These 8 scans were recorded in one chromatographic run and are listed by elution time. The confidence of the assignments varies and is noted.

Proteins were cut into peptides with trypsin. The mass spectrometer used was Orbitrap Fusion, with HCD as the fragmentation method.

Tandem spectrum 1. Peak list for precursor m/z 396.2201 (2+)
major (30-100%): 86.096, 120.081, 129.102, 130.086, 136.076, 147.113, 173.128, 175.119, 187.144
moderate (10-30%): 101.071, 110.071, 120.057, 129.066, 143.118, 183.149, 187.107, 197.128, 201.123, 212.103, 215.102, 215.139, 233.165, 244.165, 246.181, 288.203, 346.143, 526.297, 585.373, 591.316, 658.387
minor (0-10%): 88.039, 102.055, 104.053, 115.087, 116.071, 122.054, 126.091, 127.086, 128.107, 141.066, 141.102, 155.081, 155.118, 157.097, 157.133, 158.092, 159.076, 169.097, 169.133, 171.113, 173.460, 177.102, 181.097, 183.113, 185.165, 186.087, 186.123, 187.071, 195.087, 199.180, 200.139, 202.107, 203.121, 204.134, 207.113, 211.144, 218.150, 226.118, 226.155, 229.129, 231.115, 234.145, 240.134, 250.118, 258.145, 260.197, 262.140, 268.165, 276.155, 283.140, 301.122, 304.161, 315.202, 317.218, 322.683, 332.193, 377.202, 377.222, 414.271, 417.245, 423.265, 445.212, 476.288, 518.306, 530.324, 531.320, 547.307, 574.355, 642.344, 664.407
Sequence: TVDVMVK (prob. 75%)
Matched peaks:
m/z 147.113: y1
m/z 246.181: y2
m/z 377.222: y3
m/z 476.288: y4
m/z 591.316: y5
m/z 201.123: b2
m/z 129.102: y1-H2O
m/z 130.086: y1-NH3
m/z 183.113: b2-H2O
m/z 173.128: a2
m/z 346.143: internal DVM
m/z 445.212: internal VDVM
m/z 88.039: immonium D
m/z 104.053: immonium M

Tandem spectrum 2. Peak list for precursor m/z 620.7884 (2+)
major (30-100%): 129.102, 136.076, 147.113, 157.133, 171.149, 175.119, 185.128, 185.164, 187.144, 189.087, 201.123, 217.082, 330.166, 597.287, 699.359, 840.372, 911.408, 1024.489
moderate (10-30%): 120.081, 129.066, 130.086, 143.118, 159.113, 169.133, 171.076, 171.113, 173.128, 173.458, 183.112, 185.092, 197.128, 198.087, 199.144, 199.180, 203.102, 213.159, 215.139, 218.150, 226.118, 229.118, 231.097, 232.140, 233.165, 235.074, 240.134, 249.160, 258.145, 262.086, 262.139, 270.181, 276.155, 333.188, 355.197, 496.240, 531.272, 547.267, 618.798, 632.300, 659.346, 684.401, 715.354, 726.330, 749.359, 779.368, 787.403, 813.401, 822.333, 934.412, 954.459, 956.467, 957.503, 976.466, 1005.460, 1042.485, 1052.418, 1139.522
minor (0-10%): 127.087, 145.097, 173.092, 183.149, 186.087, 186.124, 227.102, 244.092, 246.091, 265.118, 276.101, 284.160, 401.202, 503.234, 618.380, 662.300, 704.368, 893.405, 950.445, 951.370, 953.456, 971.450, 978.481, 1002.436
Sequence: unassigned

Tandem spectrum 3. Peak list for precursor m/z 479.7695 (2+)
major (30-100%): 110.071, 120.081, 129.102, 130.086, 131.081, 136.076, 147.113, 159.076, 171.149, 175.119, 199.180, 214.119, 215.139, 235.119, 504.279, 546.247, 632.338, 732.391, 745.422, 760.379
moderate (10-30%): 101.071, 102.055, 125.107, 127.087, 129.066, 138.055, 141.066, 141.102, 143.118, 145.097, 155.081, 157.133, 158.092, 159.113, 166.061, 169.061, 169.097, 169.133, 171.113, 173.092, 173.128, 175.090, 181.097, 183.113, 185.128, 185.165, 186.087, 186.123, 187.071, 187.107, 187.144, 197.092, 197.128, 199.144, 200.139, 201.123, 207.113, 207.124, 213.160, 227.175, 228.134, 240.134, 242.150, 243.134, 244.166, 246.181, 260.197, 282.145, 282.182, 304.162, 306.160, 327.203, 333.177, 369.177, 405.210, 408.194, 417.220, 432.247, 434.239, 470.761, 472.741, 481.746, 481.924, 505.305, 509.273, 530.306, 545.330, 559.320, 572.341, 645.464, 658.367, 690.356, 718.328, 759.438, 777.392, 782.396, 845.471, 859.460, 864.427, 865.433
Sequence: none found

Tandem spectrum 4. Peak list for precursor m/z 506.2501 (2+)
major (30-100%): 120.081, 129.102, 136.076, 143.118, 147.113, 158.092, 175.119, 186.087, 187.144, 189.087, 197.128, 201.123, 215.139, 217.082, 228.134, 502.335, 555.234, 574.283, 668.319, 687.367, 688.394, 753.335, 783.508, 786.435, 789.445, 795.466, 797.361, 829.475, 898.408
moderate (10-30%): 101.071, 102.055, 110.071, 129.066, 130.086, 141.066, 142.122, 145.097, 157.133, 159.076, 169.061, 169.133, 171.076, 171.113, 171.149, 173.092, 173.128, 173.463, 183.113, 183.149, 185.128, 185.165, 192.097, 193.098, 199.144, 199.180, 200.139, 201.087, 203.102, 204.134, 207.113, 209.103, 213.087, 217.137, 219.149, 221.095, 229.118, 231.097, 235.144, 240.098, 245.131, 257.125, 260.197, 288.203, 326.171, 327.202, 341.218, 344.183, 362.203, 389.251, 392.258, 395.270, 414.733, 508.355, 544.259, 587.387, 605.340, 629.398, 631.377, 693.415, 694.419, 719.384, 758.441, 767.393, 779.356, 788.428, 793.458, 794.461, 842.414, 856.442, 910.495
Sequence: LTEIGC(cam)YR (prob. 80%)
Matched peaks:
m/z 175.119: y1
m/z 555.234: y4
m/z 668.319: y5
m/z 797.361: y6
m/z 898.408: y7
m/z 215.139: b2
m/z 344.183: b3
m/z 158.092: y1-NH3
m/z 779.356: y6-H2O
m/z 197.128: b2-H2O
m/z 326.171: b3-H2O
m/z 187.144: a2
m/z 102.055: immonium E
m/z 136.076: immonium Y

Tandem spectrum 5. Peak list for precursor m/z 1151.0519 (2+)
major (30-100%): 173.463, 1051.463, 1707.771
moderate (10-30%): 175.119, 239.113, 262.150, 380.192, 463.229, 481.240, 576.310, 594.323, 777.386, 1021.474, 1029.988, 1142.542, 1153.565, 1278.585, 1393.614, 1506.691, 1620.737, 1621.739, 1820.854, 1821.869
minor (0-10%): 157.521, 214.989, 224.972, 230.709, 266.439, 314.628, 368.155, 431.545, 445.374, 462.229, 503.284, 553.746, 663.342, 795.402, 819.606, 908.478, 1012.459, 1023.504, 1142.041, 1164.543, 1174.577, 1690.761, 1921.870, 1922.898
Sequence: unassigned

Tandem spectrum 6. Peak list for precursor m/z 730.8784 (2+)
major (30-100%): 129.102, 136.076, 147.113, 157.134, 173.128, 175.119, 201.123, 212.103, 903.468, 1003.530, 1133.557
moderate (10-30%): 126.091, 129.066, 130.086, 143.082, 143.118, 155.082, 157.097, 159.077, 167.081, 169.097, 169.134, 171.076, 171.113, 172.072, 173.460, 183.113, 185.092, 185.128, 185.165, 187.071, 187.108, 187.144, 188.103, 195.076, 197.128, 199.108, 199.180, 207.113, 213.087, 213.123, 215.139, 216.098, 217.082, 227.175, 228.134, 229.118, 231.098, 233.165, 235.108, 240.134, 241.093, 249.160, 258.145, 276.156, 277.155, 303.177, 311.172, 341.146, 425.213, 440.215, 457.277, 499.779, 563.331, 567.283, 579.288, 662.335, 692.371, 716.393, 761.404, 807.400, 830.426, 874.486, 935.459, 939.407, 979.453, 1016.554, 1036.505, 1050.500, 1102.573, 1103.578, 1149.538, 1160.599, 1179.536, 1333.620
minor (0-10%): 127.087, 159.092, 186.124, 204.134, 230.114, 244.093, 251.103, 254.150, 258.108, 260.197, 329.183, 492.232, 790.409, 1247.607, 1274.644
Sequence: no reliable match

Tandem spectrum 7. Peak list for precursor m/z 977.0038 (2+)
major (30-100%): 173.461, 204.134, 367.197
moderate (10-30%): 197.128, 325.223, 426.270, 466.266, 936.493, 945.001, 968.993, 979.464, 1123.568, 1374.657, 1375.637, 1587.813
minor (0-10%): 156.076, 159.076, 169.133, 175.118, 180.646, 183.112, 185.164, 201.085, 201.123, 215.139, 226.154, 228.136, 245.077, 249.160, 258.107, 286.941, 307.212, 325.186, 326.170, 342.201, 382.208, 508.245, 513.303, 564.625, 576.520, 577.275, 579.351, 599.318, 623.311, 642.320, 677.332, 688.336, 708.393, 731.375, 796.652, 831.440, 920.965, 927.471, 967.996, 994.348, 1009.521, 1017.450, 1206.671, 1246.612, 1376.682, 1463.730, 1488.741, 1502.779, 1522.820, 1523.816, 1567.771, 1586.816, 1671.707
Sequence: no peptide assigned

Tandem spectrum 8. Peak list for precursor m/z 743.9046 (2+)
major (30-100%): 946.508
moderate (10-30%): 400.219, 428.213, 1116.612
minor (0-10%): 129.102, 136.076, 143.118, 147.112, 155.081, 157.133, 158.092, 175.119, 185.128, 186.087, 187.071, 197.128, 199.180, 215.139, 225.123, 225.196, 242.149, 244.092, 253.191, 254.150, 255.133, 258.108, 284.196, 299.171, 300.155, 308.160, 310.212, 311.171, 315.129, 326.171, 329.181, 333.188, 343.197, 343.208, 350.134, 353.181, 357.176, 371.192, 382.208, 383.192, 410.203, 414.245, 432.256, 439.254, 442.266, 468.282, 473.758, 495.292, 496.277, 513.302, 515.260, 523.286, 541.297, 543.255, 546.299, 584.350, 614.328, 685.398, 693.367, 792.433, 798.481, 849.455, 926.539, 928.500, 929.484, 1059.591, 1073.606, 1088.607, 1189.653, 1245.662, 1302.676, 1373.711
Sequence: no reliable match